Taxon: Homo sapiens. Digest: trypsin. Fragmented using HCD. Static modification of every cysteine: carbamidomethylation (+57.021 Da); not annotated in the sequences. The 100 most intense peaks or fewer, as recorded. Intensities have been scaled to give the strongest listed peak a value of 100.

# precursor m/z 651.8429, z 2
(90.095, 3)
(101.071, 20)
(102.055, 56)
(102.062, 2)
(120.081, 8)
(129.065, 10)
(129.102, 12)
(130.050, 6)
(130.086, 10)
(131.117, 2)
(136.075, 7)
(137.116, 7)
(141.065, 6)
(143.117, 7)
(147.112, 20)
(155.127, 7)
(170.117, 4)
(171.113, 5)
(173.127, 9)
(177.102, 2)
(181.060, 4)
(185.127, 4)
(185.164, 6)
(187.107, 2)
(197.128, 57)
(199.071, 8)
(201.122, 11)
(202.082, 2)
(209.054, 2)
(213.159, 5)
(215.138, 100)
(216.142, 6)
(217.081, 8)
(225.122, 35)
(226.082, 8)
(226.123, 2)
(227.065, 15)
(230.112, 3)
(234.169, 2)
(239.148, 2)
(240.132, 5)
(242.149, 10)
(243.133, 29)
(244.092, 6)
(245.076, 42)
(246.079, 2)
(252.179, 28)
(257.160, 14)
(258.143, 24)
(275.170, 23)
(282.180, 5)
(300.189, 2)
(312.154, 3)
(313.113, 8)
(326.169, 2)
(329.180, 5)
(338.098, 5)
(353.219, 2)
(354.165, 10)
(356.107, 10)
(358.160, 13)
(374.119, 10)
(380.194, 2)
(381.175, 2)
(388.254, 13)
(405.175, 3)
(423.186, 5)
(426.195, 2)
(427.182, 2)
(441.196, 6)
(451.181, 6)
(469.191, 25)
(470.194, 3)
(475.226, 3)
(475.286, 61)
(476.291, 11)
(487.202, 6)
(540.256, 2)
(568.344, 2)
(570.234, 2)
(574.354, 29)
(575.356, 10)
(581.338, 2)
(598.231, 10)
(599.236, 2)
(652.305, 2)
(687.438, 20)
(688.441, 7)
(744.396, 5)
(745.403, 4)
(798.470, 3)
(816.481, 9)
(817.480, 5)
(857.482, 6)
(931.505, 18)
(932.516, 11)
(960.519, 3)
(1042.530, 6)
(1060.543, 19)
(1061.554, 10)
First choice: Q[Deamidated]LEDELVSLQK - 0.99
Modified residues: deamidation on Q1; Residues whose order the peaks leave open: Q1-L2
Matched peaks: 215.138 = a2; 475.286 = y4; 102.055 = a1; 245.076 = int(ED); 225.122 = b2-H2O; 574.354 = y5; 243.133 = b2; 469.191 = b4-H2O; 258.143 = y2-NH3; 275.170 = y2; 147.112 = y1; 687.438 = y6; 101.071 = Imm-Q; 1060.543 = y9; 931.505 = y8; 227.065 = int(ED-H2O); 257.160 = y2-H2O; 388.254 = y3; 358.160 = int(LED); 129.102 = y1-H2O; 476.291 = y4 iso1; 201.122 = int(SL); 932.516 = y8 iso1; 130.086 = y1-NH3; 242.149 = int(LQ); 598.231 = b5-H2O; 356.107 = int(EDE-H2O); 1061.554 = y9 iso1; 575.356 = y5 iso1; 374.119 = int(EDE); 354.165 = b3-H2O; 816.481 = y7; 173.127 = int(SL-CO); 217.081 = int(ED-CO); 688.441 = y6 iso1; 216.142 = a2 iso1; 185.164 = int(LV-CO); 487.202 = b4; 1042.530 = y9-H2O; 213.159 = int(LV); 329.180 = int(SLQ); 817.480 = y7 iso1; 282.180 = int(LVS-H2O); 470.194 = b4-H2O iso1; 798.470 = y7-H2O; 300.189 = int(LVS); 187.107 = int(VS); 246.079 = int(ED) iso1; 599.236 = b5-H2O iso1